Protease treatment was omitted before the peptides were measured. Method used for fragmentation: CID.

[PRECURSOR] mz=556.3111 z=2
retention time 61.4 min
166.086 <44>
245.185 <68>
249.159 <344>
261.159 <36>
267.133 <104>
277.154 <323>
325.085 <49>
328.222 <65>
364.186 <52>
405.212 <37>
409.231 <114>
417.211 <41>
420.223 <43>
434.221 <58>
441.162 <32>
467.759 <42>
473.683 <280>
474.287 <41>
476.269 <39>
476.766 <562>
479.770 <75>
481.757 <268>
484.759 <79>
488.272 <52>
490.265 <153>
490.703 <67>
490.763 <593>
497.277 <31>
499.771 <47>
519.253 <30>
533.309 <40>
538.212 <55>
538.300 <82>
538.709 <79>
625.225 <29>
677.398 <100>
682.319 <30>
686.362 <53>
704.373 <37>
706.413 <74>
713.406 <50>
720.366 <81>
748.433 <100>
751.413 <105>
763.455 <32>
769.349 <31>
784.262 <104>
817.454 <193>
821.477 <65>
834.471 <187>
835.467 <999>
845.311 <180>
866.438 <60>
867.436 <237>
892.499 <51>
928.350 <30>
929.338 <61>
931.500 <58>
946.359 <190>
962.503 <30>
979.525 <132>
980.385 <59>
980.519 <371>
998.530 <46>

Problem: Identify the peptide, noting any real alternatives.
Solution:
- IYSAERFLI 0.99

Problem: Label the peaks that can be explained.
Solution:
y(2): 245.185
a(2): 249.159
internal FL: 261.159
b(2): 277.154
b(3): 364.186
y(7)-H2O^2: 409.231
b(4)-H2O: 417.211
b(7)^2: 434.221
b(8)-H2O^2: 481.757
b(8)^2: 490.763
y(8)^2: 499.771
y(5): 677.398
b(6): 720.366
y(6): 748.433
y(7)-H2O: 817.454
y(7): 835.467
b(7): 867.436
b(8)-H2O: 962.503
b(8): 980.519
y(8): 998.530
Further peaks fit a co-eluting peptide: IYQKAFDLI [z=2] - b(3) 405.212, b(4) 533.309, y(6) 706.413, b(6) 751.413, y(7) 834.471, b(7) 866.438, b(8) 979.525